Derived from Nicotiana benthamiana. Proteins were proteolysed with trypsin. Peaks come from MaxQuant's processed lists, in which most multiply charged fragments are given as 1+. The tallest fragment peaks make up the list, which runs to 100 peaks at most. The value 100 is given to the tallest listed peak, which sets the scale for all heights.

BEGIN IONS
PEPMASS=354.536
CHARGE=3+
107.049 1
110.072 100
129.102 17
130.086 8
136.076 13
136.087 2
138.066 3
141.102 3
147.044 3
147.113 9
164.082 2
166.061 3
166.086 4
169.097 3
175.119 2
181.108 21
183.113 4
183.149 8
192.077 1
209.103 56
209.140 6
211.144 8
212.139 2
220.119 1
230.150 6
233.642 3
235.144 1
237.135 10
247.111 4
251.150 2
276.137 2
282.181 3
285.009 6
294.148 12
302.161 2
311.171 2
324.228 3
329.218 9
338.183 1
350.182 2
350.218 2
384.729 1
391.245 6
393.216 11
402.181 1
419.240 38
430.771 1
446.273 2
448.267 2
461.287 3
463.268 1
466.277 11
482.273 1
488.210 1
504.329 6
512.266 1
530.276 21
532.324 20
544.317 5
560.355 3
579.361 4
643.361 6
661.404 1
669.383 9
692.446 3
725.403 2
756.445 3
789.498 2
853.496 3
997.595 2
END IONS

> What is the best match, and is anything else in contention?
{"HAPLIHVM(ox)K": "99%"}

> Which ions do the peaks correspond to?
  147.11 y1
  294.15 y2
  393.22 y3
  530.28 y4
  643.36 y5
  756.45 y6
  853.50 y7
  209.10 b2
  419.24 b4
  532.32 b5
  669.38 b6
  384.73 b7^2+
  129.10 y1-18
  130.09 y1-17
  230.15 y2-64
  276.14 y2-18
  329.22 y3-64
  466.28 y4-64
  512.27 y4-18
  579.36 y5-64
  692.45 y6-64
  789.50 y7-64
  181.11 a2
  391.25 a4
  504.33 a5
  141.10 internal AP-28
  169.10 internal AP
  183.15 internal PL-28
  209.14 internal HV-28
  211.14 internal PL
  237.14 internal HV
  247.11 internal VM(ox)
  251.15 internal IH
  282.18 internal APL
  324.23 internal PLI
  350.22 internal IHV
  461.29 internal PLIH
  560.36 internal PLIHV
  110.07 immonium H

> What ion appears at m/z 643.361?
Assignment for m/z 643.361: y5, i.e. the last 5 residues (IHVMK), charge 1+.

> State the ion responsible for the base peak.
The ion observed at m/z 110.072 is immonium H. It represents the immonium ion of histidine.